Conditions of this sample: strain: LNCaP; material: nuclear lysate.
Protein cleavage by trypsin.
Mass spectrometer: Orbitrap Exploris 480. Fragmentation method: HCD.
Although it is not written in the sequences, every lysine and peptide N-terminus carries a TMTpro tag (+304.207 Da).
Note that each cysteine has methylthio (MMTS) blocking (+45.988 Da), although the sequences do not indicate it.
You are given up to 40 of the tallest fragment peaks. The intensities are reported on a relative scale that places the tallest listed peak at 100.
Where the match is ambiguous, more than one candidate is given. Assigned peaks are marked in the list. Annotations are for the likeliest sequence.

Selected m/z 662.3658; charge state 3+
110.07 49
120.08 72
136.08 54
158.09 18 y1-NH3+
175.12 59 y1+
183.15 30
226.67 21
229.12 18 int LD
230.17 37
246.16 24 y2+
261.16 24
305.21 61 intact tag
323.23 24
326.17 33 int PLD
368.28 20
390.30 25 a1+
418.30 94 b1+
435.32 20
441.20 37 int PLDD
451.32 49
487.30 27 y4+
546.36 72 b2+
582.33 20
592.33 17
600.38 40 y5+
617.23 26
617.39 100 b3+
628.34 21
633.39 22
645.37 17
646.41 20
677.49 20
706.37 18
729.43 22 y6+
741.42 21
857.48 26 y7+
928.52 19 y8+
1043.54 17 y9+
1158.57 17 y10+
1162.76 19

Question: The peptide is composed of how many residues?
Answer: 15 residues in total.

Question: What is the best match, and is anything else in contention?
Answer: LQAPLDDAQEILQAR
Estimated confidence: 99%
Alternatives: -

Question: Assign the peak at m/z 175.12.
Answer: For m/z 175.12, the assignment is y1+: the last residue (R), charge 1+.

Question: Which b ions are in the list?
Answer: b1, b2 and b3.